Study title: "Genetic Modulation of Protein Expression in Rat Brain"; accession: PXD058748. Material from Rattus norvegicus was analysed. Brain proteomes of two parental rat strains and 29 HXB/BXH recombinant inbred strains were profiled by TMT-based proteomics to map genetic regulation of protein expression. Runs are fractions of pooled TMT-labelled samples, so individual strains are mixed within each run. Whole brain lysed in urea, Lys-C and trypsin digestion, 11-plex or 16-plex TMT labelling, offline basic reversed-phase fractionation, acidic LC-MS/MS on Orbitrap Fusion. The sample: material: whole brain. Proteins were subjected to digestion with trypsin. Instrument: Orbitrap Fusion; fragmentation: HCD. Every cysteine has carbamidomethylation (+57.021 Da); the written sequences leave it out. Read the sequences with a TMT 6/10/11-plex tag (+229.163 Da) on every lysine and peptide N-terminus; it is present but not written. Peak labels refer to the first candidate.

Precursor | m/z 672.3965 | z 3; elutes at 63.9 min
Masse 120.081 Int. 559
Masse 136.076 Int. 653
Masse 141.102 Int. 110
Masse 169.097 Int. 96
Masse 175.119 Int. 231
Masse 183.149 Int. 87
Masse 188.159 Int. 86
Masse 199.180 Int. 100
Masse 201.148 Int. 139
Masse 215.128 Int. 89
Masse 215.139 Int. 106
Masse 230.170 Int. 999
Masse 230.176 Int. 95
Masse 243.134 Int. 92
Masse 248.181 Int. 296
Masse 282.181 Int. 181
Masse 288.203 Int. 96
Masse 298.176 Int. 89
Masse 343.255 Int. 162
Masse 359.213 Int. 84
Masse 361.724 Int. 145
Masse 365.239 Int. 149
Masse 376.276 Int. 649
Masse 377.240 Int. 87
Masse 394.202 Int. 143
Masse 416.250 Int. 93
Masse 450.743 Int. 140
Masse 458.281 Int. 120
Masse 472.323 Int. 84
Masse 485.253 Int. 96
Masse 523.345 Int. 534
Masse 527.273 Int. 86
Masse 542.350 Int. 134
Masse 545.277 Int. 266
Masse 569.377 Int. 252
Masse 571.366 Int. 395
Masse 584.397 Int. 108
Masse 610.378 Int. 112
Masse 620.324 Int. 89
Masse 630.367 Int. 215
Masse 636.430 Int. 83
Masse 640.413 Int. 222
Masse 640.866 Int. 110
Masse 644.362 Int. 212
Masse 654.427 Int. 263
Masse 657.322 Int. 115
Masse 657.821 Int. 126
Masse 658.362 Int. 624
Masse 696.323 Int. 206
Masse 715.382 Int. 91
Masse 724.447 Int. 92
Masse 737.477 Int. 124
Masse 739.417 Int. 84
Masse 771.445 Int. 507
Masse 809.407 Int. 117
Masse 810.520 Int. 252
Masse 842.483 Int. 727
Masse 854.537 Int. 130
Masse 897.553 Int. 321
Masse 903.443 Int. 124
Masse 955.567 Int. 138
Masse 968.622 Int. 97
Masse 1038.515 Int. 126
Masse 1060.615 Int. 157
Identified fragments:
175.119 → y1 +R
288.203 → y2 +L
201.148 → y3^2+ +L
472.323 → y4 +A
569.377 → y5 +P
640.413 → y6 +A
810.520 → y8 +GI
897.553 → y9 +S
1060.615 → y10 +Y
359.213 → b1 +E
545.277 → b3 +EG
658.362 → b4 +I
771.445 → b5 +L
842.483 → b6 +A
955.567 → b7 +L
630.367 → a4
282.181 → internal IAP
136.076 → imm Y
230.170 → intact tag
ID: EEGILALYSGIAPALLR 99%
PTMs: only the fixed ones
Chemical formula: C90[13C]4H156N21[15N]O26
Cleavages seen: 14 of 16
Source protein: Solute carrier family 25 member 14 (Slc25a14, A0A8I6A296)
Protein positions: 116-132
Measured neutral mass: 2014.168 Da